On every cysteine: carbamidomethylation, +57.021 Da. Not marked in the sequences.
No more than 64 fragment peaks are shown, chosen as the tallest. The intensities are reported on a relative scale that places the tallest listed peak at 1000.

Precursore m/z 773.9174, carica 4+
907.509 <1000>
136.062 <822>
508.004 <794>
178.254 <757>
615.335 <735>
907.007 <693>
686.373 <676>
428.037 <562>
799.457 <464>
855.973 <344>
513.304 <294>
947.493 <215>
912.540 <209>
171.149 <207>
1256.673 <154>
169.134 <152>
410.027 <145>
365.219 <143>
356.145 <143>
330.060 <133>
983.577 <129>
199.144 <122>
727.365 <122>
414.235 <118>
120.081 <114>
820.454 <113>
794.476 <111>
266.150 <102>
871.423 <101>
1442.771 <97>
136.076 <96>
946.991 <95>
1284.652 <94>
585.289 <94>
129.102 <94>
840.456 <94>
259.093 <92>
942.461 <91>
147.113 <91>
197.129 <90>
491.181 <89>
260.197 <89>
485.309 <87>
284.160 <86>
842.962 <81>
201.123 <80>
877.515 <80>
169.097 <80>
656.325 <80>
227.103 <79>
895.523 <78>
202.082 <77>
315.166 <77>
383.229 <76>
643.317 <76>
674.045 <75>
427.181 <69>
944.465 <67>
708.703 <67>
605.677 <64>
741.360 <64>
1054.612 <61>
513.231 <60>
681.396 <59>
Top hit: VVSNLPAITMEEVAPVSVSDAALLAPEEIK (near certain)
Modifications: none | Formula: C137H230N32O46S | Mass error: +1.4 ppm | Neutral mass: 3091.640 Da | Order taken from the database: S3-L5, P6-A7, M10-E12, V13-V16, S17-V18, S19-D20, P26-E28
Labelled peaks:
| m/z | ion |
|---|---|
| 615.34 | y5 |
| 686.37 | y6 |
| 799.46 | y7 |
| 513.30 | b5 |
| 912.54 | y8 |
| 171.15 | a2 |
| 1256.67 | y12 |
| 356.15 | int. PEE |
| 983.58 | y9 |
| 199.14 | b2 |
| 414.24 | int. VSNL |
| 794.48 | b8 |
| 266.15 | int. PVS-H2O |
| 1442.77 | y14 |
| 1284.65 | b12 |
| 585.29 | int. PVSVSD |
| 129.10 | y1-H2O |
| 147.11 | y1 |
| 491.18 | int. TMEE |
| 260.20 | y2 |
| 485.31 | a5 |
| 284.16 | int. PVS |
| 877.52 | b9-H2O |
| 895.52 | b9 |
| 315.17 | int. SNL |
| 383.23 | int. PAIT |
| 643.32 | int. PAITME |
| 427.18 | int. APEE |
| 1054.61 | y10 |
| 681.40 | b7 |

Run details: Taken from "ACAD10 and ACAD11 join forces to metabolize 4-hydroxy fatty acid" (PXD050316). The sample was prepared from Homo sapiens. The study examines how ACAD10 and ACAD11 metabolize 4-hydroxy fatty acids and how ACAD10 is internally cleaved during maturation. This dataset contains proteomic analysis of HA-tagged ACAD10 pulled down from HepG2 cells, used to map the internal cleavage site of ACAD10 by searching with trypsin or GluC (semi-specific) digestion settings. The sample: material: cell lysate affinity pull-down; extract: anti-HA pull-down. For digestion, trypsin was used. Fragmentation by HCD; spectra measured on Orbitrap Fusion Lumos.